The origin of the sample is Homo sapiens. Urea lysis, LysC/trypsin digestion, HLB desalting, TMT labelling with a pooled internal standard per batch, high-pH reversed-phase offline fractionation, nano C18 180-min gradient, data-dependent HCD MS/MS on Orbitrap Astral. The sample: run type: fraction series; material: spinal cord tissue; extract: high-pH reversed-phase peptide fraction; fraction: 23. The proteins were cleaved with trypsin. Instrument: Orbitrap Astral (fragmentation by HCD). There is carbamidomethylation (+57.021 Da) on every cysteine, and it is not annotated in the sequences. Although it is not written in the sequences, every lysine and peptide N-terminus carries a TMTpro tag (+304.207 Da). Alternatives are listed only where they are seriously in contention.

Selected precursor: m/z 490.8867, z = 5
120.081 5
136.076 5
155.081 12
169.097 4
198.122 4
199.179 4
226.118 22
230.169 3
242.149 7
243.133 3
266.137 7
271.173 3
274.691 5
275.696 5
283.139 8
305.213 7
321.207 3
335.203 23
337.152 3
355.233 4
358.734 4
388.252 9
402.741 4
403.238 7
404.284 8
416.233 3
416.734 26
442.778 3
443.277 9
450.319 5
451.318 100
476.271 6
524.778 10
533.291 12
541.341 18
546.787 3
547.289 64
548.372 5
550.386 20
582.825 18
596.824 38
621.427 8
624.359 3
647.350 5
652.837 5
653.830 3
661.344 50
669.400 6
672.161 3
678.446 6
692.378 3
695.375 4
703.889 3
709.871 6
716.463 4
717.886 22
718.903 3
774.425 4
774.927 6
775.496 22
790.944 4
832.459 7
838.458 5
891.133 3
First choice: VHQYFNVELIQPGAVK - 0.99
Molecular formula: C102[13C]14H182N24[15N]4O29 | Intensity explained: 77% | Bonds covered: 14 of 15 | Protein's organism: Homo sapiens | Order not shown by the fragments: F5-N6
Fragment assignments:
mz,ion
120.081,immonium F
136.076,immonium Y
155.081,int PG
198.122,int QP-28
226.118,int QP
242.149,int IQ
243.133,int EL
271.173,b2^2
275.696,y2^2
283.139,int QPG
305.213,intact tag
335.203,b3^2
355.233,int LIQ
388.252,y5^2
404.284,b1
416.734,b4^2
451.318,y1
541.341,b2
547.289,b6^2
550.386,y2
596.824,b7^2
621.427,y3
652.837,b8-17^2
661.344,b8^2
669.400,b3
678.446,y4
717.886,b9^2
774.425,b10^2
774.927,b10^2+i
775.496,y5
832.459,b4
838.458,b11^2